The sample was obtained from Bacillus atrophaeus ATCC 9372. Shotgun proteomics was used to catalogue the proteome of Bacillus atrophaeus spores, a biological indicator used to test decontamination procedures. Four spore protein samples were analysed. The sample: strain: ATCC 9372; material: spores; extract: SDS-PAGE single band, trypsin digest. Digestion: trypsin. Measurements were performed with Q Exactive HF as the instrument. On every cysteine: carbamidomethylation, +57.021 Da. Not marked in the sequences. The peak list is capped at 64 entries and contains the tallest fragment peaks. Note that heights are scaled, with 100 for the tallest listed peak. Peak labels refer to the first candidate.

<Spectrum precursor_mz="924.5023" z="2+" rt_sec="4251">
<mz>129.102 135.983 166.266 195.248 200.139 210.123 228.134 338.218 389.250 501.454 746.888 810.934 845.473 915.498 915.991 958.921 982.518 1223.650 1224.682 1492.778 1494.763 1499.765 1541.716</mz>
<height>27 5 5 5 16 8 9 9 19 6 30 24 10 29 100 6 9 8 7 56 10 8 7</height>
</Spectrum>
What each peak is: 389.250 -> y(3), 845.473 -> y(7), 982.518 -> y(8), 1223.650 -> y(10), 1492.778 -> y(13), 746.888 -> y(13)²⁺, 810.934 -> y(14)²⁺, 228.134 -> b(2), 210.123 -> b(2)-H2O, 338.218 -> b(3)-H2O, 200.139 -> a(2), 915.498 -> precursor-H2O²⁺, 915.991 -> precursor-NH3²⁺
Suggested sequence: QVKPGDQLHLEVDITR (prob. 0.90)
Modifications: none | Calculated mass: 1846.9901 Da | Precursor error: -0.0 ppm | Matched intensity: 79% | Protein: 3-hydroxyacyl-[acyl-carrier-protein] dehydratase FabZ (fabZ, A0ABM5M211) | Protein positions: 96-111 | Species: Bacillus atrophaeus | Residues the ladder does not order: Q1-V2, P4-D6, Q7-L8, L10-D13, I14-R16